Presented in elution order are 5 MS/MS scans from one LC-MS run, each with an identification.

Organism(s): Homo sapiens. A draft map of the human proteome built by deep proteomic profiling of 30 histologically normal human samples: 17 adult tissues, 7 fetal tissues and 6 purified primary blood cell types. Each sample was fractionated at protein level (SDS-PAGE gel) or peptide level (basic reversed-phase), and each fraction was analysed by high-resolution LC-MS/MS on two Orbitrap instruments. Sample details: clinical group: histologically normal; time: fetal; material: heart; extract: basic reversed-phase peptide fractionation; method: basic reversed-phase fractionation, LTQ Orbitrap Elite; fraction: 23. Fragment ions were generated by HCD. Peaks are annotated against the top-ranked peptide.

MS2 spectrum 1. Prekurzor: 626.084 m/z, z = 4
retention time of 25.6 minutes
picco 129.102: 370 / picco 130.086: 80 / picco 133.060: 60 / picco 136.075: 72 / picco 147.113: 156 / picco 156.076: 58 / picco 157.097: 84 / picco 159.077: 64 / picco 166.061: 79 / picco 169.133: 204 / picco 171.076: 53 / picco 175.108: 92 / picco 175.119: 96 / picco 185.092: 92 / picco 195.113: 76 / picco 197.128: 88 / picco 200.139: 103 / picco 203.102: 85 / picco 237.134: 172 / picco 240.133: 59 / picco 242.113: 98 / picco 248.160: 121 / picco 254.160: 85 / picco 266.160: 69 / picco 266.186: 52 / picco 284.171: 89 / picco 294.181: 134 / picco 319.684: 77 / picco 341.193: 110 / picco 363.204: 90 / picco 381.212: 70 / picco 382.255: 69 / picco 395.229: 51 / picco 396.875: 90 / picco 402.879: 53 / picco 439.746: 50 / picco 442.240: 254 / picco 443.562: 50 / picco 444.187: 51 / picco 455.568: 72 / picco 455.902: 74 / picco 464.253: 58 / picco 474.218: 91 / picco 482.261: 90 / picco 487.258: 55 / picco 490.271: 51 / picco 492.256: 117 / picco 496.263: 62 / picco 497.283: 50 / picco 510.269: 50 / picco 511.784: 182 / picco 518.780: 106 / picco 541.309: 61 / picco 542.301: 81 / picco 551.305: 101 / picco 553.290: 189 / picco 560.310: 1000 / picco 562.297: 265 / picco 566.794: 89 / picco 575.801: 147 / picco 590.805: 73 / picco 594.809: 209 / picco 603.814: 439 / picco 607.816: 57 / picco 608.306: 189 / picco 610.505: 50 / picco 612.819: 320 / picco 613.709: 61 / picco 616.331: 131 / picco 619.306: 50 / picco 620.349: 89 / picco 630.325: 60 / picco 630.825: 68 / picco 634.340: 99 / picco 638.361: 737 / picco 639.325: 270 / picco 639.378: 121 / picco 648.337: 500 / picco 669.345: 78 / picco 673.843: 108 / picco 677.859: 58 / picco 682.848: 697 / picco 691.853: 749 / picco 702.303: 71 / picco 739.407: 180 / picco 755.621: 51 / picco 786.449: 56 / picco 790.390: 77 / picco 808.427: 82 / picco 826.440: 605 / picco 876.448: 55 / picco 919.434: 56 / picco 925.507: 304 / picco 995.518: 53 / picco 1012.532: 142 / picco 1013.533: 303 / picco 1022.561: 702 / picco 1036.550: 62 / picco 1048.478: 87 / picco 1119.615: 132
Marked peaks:
m/z 129.102: y_1-18
m/z 130.086: y_1-17
m/z 147.113: y_1
m/z 157.097: internal-SP-28
m/z 159.077: internal-TG
m/z 169.133: internal-PV-28
m/z 185.092: internal-SP
m/z 195.113: internal-PP
m/z 197.128: internal-PV
m/z 254.160: internal-PR
m/z 266.160: y_2-18
m/z 284.171: y_2
m/z 294.181: internal-PPV
m/z 319.684: y_6^2+
m/z 341.193: y_3
m/z 381.212: internal-SPPV
m/z 382.255: b_3
m/z 439.746: b_8^2+
m/z 442.240: y_4
m/z 482.261: internal-PPVST
m/z 490.271: b_9^2+
m/z 492.256: internal-PVTGH
m/z 510.269: b_10-17^2+
m/z 511.784: y_10^2+
m/z 518.780: b_10^2+
m/z 541.309: y_5
m/z 551.305: y_11-18^2+
m/z 553.290: b_11-18^2+
m/z 560.310: y_11^2+
m/z 562.297: b_11^2+
m/z 603.814: b_12-18^2+
m/z 612.819: b_12^2+
m/z 620.349: y_6-18
m/z 638.361: y_6
m/z 648.337: b_13^2+
m/z 682.848: b_14-18^2+
m/z 691.853: b_14^2+
m/z 739.407: y_7
m/z 808.427: y_8-18
m/z 826.440: y_8
m/z 925.507: y_9
m/z 1022.561: y_10
m/z 1036.550: b_10
m/z 1119.615: y_11
Likeliest peptide: KPRPPQSSTGSTASPPVSTPVTGHK, probability 0.99
PTMs: none

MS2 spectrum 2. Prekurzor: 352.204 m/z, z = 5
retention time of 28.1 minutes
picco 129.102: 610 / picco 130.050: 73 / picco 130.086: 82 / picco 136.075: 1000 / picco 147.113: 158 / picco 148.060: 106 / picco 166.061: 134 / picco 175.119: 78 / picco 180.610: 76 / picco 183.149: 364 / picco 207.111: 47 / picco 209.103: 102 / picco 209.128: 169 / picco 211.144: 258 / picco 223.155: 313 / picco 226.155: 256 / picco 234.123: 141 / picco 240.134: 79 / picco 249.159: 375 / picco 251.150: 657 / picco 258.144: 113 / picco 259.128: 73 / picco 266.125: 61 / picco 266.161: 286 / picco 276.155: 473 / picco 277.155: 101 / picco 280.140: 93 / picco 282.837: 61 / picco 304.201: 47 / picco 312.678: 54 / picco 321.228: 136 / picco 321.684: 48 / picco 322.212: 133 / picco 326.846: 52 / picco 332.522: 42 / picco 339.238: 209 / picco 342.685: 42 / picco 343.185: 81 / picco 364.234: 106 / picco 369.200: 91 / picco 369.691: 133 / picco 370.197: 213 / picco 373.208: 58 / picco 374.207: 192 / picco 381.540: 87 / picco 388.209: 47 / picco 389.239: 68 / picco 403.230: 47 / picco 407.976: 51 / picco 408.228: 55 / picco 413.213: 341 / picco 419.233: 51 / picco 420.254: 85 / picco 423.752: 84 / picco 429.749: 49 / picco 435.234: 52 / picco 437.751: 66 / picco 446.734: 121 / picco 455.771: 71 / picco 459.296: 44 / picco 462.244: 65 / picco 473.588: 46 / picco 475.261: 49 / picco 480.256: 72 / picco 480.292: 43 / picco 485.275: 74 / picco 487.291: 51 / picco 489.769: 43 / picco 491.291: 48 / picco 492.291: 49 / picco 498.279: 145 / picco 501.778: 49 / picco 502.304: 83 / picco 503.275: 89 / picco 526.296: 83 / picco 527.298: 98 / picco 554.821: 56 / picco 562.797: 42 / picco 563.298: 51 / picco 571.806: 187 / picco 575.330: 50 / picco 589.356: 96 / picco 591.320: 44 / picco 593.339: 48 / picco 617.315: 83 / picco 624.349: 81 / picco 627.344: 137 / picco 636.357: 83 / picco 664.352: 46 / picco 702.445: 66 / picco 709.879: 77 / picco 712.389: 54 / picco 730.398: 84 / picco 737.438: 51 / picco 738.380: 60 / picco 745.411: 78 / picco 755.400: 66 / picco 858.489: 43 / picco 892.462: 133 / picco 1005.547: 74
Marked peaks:
m/z 130.050: y_1-18
m/z 136.075: immonium Y
m/z 148.060: y_1
m/z 207.111: y_3^2+
m/z 209.128: b_2-17
m/z 226.155: b_2
m/z 258.144: y_2-18
m/z 259.128: y_2-17
m/z 276.155: y_2
m/z 321.228: b_3-18
m/z 322.212: b_3-17
m/z 339.238: b_3
m/z 364.234: internal-LHL
m/z 369.200: y_6-18^2+
m/z 369.691: y_6-17^2+
m/z 374.207: internal-PLY
m/z 381.540: y_9^3+
m/z 388.209: internal-HLH
m/z 413.213: y_3
m/z 419.233: y_10^3+
m/z 446.734: y_7^2+
m/z 473.588: y_11^3+
m/z 480.256: internal-LHQT
m/z 480.292: internal-TLHK
m/z 485.275: b_4-17
m/z 487.291: internal-PLYL
m/z 502.304: b_4
m/z 503.275: y_8^2+
m/z 526.296: y_4
m/z 527.298: internal-LYLH
m/z 562.797: y_9-18^2+
m/z 563.298: y_9-17^2+
m/z 571.806: y_9^2+
m/z 624.349: internal-PLYLH
m/z 627.344: y_5
m/z 709.879: y_11^2+
m/z 737.438: internal-PLYLHL
m/z 738.380: y_6-17
m/z 755.400: y_6
m/z 892.462: y_7
m/z 1005.547: y_8
Likeliest peptide: KPLYLHLHQTLHKE, probability 0.99
PTMs: none

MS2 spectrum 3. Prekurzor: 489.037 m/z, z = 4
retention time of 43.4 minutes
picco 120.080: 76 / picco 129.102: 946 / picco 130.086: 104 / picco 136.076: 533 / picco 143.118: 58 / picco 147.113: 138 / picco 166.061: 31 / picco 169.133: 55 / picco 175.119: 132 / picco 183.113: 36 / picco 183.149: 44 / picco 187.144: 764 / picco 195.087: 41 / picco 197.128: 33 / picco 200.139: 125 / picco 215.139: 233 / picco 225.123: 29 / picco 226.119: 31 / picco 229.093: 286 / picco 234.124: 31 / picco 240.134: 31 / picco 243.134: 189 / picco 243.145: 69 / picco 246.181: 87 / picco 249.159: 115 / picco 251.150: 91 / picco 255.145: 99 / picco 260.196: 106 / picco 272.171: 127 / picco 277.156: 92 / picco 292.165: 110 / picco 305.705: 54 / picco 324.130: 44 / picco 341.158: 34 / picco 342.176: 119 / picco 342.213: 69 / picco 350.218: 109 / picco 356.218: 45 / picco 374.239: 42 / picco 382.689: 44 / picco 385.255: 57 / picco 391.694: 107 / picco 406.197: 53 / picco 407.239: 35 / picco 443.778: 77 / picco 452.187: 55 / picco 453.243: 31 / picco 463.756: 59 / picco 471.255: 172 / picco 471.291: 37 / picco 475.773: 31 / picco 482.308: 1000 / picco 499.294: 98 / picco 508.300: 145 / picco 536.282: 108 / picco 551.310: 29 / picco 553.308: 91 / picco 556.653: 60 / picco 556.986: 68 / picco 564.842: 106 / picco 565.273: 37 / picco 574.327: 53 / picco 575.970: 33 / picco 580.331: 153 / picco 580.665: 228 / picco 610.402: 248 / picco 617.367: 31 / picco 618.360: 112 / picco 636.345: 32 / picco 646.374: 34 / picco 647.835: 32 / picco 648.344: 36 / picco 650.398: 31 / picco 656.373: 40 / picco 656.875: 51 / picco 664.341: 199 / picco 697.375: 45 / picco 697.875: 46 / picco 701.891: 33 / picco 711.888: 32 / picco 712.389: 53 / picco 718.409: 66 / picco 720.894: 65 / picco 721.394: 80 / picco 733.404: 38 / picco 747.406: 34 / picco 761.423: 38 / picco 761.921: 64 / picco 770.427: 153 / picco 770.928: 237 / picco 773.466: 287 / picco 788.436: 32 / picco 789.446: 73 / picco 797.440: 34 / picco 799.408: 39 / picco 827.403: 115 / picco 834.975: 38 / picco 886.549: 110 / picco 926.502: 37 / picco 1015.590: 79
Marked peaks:
m/z 129.102: y_1-18
m/z 130.086: y_1-17
m/z 147.113: y_1
m/z 187.144: a_2
m/z 197.128: b_2-18
m/z 215.139: b_2
m/z 246.181: y_2
m/z 342.213: internal-NKV
m/z 463.756: y_8^2+
m/z 471.255: internal-ENKV
m/z 471.291: y_4-17
m/z 556.653: y_14^3+
m/z 556.986: y_14^3+ isotope
m/z 574.327: b_10-17^2+
m/z 580.331: y_15^3+
m/z 580.665: y_15^3+ isotope
m/z 617.367: y_5
m/z 618.360: b_11^2+
m/z 656.373: y_11^2+
m/z 656.875: y_11^2+ isotope
m/z 711.888: y_12-18^2+
m/z 712.389: y_12-18^2+ isotope
m/z 718.409: y_6
m/z 720.894: y_12^2+
m/z 721.394: y_12^2+ isotope
m/z 733.404: b_13^2+
m/z 761.423: y_13-18^2+
m/z 761.921: y_13-17^2+
m/z 770.427: y_13^2+
m/z 770.928: y_13^2+ isotope
m/z 789.446: y_7
m/z 926.502: y_8
Likeliest peptide: TLAKVEKEKHATENKVK, probability 0.99
PTMs: none

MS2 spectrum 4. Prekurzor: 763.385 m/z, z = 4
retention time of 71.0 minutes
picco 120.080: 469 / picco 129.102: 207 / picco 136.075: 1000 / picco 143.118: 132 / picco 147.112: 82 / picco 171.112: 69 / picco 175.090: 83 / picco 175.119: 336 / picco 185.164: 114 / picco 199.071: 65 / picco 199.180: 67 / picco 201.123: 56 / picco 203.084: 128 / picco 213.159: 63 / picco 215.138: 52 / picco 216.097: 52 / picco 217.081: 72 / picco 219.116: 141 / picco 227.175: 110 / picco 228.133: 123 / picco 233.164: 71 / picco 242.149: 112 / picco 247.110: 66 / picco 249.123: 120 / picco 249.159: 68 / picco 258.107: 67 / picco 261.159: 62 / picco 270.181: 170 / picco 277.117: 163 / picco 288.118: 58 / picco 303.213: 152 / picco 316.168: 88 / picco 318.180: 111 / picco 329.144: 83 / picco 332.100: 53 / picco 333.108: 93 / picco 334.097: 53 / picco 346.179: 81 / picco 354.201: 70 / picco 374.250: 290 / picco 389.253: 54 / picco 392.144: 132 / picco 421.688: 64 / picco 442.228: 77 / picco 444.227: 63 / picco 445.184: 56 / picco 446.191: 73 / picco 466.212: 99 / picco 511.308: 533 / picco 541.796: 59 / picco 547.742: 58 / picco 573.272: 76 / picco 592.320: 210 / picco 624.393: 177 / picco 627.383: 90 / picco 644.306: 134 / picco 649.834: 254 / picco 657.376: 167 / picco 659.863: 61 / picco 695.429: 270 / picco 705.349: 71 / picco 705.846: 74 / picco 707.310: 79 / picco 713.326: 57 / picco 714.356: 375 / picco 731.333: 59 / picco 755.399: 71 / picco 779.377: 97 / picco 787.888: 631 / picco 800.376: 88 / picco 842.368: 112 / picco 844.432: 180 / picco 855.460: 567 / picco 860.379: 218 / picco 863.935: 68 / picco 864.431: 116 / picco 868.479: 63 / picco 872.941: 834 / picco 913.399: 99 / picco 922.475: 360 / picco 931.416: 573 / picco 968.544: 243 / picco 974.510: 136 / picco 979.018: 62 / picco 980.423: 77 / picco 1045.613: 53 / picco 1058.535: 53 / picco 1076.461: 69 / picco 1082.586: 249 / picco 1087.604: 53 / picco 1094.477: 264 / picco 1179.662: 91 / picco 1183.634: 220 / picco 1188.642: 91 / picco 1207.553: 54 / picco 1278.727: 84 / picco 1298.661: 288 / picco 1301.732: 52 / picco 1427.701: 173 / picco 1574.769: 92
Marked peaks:
m/z 120.080: immonium F
m/z 136.075: immonium Y
m/z 143.118: internal-GL-28
m/z 171.112: internal-GL
m/z 175.090: a_2
m/z 175.119: y_1
m/z 185.164: internal-LV-28
m/z 199.071: internal-SE-18
m/z 203.084: b_2
m/z 213.159: internal-LV
m/z 216.097: internal-TN
m/z 217.081: internal-SE
m/z 228.133: internal-NL
m/z 233.164: internal-LF-28
m/z 242.149: internal-LQ
m/z 249.123: internal-FE-28
m/z 258.107: internal-QE
m/z 261.159: internal-LF
m/z 270.181: internal-LVG
m/z 277.117: internal-FE
m/z 288.118: internal-EAS
m/z 303.213: y_2
m/z 316.168: b_3
m/z 318.180: internal-GLF
m/z 329.144: internal-QEA
m/z 374.250: y_3
m/z 392.144: internal-FED
m/z 442.228: internal-ALQE
m/z 444.227: b_4
m/z 511.308: y_4
m/z 541.796: y_9^2+
m/z 573.272: b_5
m/z 592.320: y_10^2+
m/z 624.393: y_5
m/z 644.306: b_6
m/z 649.834: y_11^2+
m/z 695.429: y_6
m/z 705.349: y_12-18^2+
m/z 705.846: y_12-17^2+
m/z 713.326: b_7-18
m/z 714.356: y_12^2+
m/z 731.333: b_7
m/z 779.377: y_13-17^2+
m/z 787.888: y_13^2+
m/z 842.368: b_8-18
m/z 844.432: y_14^2+
m/z 855.460: y_7
m/z 860.379: b_8
m/z 863.935: y_15-18^2+
m/z 864.431: y_15-17^2+
m/z 872.941: y_15^2+
m/z 913.399: b_9-18
m/z 922.475: y_16^2+
m/z 931.416: b_9
m/z 968.544: y_8
m/z 979.018: y_17^2+
m/z 1076.461: b_10-18
m/z 1082.586: y_9
m/z 1094.477: b_10
m/z 1183.634: y_10
m/z 1207.553: b_11
m/z 1298.661: y_11
m/z 1427.701: y_12
m/z 1574.769: y_13
Likeliest peptide: MALQEASEAYLVGLFEDTNLC(+57.02)AIHAKR, probability 0.99
PTMs: carbamidomethylation on C21

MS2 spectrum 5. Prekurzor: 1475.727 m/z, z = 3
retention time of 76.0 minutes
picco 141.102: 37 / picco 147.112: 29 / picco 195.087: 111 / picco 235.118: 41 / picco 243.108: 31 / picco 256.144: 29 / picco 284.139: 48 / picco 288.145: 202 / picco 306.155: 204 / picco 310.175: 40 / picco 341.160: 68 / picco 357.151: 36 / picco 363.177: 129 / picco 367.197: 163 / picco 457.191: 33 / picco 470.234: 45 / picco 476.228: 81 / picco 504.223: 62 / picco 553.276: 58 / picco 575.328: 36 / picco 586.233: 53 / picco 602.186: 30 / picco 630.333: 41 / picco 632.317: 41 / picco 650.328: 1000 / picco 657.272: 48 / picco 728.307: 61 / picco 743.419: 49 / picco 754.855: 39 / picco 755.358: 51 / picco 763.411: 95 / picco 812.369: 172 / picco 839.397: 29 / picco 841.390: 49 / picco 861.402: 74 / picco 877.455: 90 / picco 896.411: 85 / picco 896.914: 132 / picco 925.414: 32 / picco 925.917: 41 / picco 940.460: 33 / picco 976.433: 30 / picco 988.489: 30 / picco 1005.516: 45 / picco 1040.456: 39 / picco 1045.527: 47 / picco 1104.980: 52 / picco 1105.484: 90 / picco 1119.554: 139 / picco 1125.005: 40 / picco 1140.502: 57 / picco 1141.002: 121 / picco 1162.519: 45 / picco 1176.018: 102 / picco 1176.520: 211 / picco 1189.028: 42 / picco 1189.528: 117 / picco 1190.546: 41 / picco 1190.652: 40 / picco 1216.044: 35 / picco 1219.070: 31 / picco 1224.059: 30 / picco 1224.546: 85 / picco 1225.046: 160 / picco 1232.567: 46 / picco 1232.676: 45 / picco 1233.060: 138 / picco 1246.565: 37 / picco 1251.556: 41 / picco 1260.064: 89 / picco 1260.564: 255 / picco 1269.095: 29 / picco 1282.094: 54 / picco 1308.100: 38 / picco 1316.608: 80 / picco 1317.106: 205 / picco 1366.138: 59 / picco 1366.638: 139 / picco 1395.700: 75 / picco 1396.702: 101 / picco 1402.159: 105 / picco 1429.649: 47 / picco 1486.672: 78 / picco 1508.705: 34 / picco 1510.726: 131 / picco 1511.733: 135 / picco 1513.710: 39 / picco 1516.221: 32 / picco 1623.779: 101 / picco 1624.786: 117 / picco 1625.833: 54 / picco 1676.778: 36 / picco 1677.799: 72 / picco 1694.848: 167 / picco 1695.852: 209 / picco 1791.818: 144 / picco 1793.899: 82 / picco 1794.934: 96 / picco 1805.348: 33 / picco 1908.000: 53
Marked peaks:
m/z 141.102: a_2
m/z 147.112: y_1
m/z 195.087: internal-HG
m/z 235.118: internal-PH
m/z 243.108: internal-NQ
m/z 256.144: internal-PW-28
m/z 284.139: internal-PW
m/z 288.145: b_3-18
m/z 306.155: b_3
m/z 310.175: y_2
m/z 341.160: internal-PWG
m/z 357.151: internal-NQN
m/z 363.177: b_4
m/z 367.197: y_3
m/z 457.191: internal-PETE
m/z 470.234: internal-INQN
m/z 504.223: internal-PWGY
m/z 553.276: y_4
m/z 586.233: internal-PETEE
m/z 602.186: internal-PNC(+57.02)DD
m/z 630.333: b_7
m/z 650.328: y_5
m/z 657.272: internal-PETEEA
m/z 743.419: b_8
m/z 763.411: y_6
m/z 877.455: y_7
m/z 896.411: b_16^2+
m/z 896.914: b_16^2+ isotope
m/z 988.489: y_8-17
m/z 1005.516: y_8
m/z 1119.554: y_9
m/z 1189.028: b_21^2+
m/z 1224.546: b_22^2+
m/z 1225.046: b_22^2+ isotope
m/z 1251.556: b_23-17^2+
m/z 1260.064: b_23^2+
m/z 1260.564: b_23^2+ isotope
m/z 1308.100: b_24-17^2+
m/z 1316.608: b_24^2+
m/z 1317.106: b_24^2+ isotope
m/z 1366.138: b_25^2+
m/z 1366.638: b_25^2+ isotope
m/z 1395.700: y_11
m/z 1396.702: y_11 isotope
m/z 1510.726: y_12
m/z 1511.733: y_12 isotope
m/z 1676.778: b_15
m/z 1694.848: y_14
m/z 1695.852: y_14 isotope
m/z 1791.818: b_16
Likeliest peptide: APHGPGLIYRQPNC(+57.02)DDPETEEAALVAIDYINQNLPWGYK, probability 0.99
PTMs: carbamidomethylation on C14